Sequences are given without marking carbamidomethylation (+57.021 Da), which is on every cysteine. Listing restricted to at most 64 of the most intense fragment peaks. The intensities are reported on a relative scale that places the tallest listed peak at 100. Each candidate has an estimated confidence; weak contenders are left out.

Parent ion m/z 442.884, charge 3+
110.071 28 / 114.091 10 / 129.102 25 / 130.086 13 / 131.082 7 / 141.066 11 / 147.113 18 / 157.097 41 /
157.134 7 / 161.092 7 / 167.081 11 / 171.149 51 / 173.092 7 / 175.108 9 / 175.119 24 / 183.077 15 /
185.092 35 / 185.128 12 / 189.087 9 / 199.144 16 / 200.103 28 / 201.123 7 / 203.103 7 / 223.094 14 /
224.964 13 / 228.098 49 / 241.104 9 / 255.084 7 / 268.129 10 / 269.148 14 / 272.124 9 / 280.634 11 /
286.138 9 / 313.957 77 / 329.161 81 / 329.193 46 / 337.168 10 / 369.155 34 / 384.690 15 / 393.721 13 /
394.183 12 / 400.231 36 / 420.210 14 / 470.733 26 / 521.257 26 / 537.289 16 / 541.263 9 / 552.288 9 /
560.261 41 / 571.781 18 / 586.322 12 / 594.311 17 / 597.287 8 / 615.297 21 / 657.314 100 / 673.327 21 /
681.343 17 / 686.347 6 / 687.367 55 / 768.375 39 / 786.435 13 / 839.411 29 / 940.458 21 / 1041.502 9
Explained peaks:
  110.071 H immonium
  157.097 a2
  167.081 b2-H2O
  175.119 y1
  185.092 b2
  268.129 b3-H2O
  269.148 y5^2
  286.138 b3
  329.193 y3
  384.690 y8^2
  400.231 y4
  420.210 y9^2
  470.733 y10^2
  521.257 y11^2
  537.289 y5
  541.263 b6-H2O
  571.781 y12^2
  594.311 y6
  615.297 y13^2
  681.343 y7
  768.375 y8
  839.411 y9
  940.458 y10
  1041.502 y11
ID: PSTTTASSGHAPGR
Probability: 99%
Modified residues: none | Formula: C53H87N19O21 | Share of listed intensity explained: 38% | Bonds covered: 12 of 13 | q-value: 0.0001

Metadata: Digested with trypsin. Mass spectrometer: Orbitrap Exploris 480. Fragmentation method: HCD.